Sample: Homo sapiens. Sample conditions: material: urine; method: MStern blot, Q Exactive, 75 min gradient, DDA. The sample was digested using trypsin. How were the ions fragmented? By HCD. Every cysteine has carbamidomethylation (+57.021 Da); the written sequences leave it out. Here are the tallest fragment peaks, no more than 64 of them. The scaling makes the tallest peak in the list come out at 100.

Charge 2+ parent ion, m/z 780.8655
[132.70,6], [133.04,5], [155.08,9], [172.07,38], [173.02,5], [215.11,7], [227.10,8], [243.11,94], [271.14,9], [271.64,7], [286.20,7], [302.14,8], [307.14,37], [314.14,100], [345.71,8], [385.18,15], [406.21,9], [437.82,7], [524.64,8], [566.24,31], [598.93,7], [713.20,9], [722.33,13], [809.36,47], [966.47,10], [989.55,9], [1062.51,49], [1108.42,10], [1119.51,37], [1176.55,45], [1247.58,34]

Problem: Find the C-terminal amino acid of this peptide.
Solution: Lysine, written K.

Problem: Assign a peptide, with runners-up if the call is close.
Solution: [Carbamyl]-AGAAAGGPGVSGVCVCK (prob. 99%)

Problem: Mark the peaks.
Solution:
m/z 307.14: y2+
m/z 406.21: y3+
m/z 566.24: y4+
m/z 722.33: y6+
m/z 809.36: y7+
m/z 1062.51: y10+
m/z 1176.55: y12+
m/z 1247.58: y13+
m/z 172.07: b2+
m/z 243.11: b3+
m/z 314.14: b4+
m/z 385.18: b5+
m/z 215.11: a3+
m/z 155.08: internal-GP
m/z 271.14: internal-GAAA
m/z 133.04: immonium C(cam)

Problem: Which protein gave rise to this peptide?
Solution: Insulin-like growth factor-binding protein 7 (IGFBP7, Q16270), residues 98 to 114.

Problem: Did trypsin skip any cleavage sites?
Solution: Zero missed sites.

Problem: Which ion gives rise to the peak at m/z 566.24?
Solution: For m/z 566.24, the assignment is y4+: the last 4 residues (CVCK), charge 1+.